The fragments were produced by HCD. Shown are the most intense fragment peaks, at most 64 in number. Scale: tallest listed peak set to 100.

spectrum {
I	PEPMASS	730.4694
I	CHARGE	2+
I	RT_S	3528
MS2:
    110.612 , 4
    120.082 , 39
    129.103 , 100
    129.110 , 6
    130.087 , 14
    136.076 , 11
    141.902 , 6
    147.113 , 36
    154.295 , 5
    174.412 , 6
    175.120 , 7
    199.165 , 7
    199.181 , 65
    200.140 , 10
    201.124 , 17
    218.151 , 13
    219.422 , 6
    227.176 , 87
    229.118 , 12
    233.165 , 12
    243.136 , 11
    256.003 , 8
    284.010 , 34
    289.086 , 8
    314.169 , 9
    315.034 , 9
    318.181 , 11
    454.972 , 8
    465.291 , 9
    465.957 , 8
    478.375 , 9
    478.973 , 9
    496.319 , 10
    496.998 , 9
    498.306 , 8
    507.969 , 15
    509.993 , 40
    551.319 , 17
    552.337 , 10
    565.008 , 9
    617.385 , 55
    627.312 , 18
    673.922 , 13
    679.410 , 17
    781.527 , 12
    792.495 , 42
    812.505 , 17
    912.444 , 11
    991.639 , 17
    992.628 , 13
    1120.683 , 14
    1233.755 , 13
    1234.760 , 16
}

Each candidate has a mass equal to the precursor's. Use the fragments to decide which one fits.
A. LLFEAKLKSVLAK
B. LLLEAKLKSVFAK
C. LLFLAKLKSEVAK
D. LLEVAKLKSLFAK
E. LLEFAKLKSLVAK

The answer is B, LLLEAKLKSVFAK. In terms of matched b and y ions, the counts are 6 for A, 13 for B, 6 for C, 6 for D and 6 for E.

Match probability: 0.99
Matched peaks:
120.082	imm. F
129.103	y1-H2O
130.087	y1-NH3
147.113	y1
199.181	a2
200.140	y2-H2O
201.124	y2-NH3
218.151	y2
227.176	b2
243.136	internal LE
314.169	internal LEA
318.181	internal VFA
496.319	y9^2
551.319	y5
552.337	y10-NH3^2
617.385	y11^2
673.922	y12^2
679.410	y6
781.527	b7
792.495	y7
991.639	y9
1120.683	y10
1233.755	y11
1234.760	y11 13C